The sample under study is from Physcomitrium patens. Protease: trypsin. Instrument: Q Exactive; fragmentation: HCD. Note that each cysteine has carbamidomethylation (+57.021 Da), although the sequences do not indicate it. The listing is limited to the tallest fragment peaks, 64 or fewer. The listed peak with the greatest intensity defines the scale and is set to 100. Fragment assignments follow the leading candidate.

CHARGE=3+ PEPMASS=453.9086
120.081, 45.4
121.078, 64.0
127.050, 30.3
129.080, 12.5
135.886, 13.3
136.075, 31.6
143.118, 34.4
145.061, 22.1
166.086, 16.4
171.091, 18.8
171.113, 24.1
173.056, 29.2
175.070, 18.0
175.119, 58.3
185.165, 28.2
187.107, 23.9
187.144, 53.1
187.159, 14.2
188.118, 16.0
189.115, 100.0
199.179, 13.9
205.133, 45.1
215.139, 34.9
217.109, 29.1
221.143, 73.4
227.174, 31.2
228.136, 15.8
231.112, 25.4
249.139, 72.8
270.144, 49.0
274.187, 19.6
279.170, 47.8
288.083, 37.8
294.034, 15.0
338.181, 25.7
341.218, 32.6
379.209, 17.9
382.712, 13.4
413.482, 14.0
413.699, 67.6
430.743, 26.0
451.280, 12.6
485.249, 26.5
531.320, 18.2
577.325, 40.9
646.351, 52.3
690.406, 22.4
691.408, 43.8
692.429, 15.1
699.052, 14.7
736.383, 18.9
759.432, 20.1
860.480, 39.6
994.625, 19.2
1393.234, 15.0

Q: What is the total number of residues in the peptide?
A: 12 residues in total.

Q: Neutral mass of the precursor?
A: Taking the proton mass 1.00728 off the m/z and then multiplying by 3 gives 1358.704 Da.

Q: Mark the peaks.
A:
m/z 175.12: y1 +R
m/z 531.32: y4 +VEK
m/z 646.35: y5 +D
m/z 759.43: y6 +I
m/z 860.48: y7 +T
m/z 430.74: y7^2
m/z 173.06: b2 +DG
m/z 288.08: b3 +D
m/z 145.06: a2

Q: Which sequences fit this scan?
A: DGDVITIDVEKR (high)

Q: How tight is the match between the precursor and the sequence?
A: Calculated m/z: 453.9087; error: -0.1 ppm.

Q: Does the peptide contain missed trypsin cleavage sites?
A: Missed cleavages: 1; C-terminal to K11.